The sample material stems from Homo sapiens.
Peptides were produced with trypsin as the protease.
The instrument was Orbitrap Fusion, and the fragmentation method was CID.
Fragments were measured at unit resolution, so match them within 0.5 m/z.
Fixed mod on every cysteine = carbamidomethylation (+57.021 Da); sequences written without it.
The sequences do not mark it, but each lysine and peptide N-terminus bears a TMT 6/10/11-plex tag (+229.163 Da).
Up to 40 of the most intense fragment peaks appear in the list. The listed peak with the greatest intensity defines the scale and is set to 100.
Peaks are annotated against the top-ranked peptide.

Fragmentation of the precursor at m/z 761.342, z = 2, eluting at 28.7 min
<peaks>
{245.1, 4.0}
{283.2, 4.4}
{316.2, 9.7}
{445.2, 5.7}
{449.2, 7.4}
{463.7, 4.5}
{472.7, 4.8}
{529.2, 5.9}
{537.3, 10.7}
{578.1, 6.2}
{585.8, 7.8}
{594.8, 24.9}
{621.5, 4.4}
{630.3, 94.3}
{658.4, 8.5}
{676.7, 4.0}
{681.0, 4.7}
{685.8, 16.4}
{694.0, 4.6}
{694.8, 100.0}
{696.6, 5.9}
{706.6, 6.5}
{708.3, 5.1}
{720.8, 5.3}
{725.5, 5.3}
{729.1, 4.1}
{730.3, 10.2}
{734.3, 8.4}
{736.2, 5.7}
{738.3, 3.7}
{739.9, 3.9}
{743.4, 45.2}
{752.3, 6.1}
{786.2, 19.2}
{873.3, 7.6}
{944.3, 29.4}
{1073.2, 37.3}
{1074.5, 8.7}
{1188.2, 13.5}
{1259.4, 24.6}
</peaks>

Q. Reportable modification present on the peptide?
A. No, none to report.

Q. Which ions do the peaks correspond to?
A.
y5	578.1
y7	736.2
b3	529.2
b4	658.4
b5	786.2
b6	873.3
b7	944.3
b8	1073.2
b9	1188.2
b10	1259.4
a4	630.3
precursor-18(2+)	752.3

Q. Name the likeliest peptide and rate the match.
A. IGEEQSAEDAED
P(correct): 99%
Could also be: none found

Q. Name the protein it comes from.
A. Histone-binding protein RBBP7 (RBBP7, Q16576), residues 349 to 360.

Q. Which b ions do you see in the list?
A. b3, b4, b5, b6, b7, b8, b9 and b10.

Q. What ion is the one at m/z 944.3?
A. m/z 944.3 is identified as b7, representing the first 7 residues (IGEEQSA), charge 1+.